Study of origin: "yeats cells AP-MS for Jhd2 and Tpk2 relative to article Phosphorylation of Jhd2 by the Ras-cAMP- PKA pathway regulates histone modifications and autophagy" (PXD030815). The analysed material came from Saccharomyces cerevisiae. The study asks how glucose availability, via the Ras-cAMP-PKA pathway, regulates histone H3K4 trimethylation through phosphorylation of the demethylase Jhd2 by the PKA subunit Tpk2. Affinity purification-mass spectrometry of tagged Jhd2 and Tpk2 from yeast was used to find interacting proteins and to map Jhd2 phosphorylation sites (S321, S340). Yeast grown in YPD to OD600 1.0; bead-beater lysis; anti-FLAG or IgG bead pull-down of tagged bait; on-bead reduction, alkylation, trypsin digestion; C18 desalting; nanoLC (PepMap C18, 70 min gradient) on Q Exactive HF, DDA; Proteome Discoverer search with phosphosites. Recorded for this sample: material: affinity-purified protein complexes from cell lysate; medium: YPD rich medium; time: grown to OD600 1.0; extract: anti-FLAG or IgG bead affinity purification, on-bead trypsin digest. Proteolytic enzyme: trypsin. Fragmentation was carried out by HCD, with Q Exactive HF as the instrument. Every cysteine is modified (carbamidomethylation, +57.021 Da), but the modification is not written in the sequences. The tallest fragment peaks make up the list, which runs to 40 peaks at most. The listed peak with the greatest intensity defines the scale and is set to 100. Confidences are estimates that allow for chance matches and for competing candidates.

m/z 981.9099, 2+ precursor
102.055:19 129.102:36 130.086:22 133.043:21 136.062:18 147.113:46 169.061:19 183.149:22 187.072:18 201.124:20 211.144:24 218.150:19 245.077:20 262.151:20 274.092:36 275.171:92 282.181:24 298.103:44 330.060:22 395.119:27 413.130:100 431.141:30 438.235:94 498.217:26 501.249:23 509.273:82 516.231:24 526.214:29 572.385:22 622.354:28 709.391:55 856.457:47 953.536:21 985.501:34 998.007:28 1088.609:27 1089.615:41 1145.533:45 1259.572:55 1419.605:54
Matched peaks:
102.055 → a_1
129.102 → y_1-H2O
130.086 → y_1-NH3
133.043 → imm. C(cam)
147.113 → y_1
169.061 → b_2-H2O
187.072 → b_2
201.124 → y_2-NH3
218.150 → y_2
245.077 → int. ED
275.171 → y_3
298.103 → b_3-H2O
413.130 → b_4-H2O
431.141 → b_4
438.235 → y_4
509.273 → y_5
526.214 → b_5-H2O
622.354 → y_6
709.391 → y_7
856.457 → y_8
985.501 → y_9
1145.533 → y_10
1259.572 → y_11
1419.605 → y_12
Assignment: EGEDLCNCEFSLAYGAK
P(correct): 99%
Other candidates: none
Formula: C82H123N21O31S2
Theoretical neutral mass: 1961.8135 Da
Mass error: -4.2 ppm
Intensity explained: 72%
Bond coverage: 14 of 16
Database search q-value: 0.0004
Precursor neutral mass: 1961.805 Da
Stretches of unproven order: E1-G2, E3-D4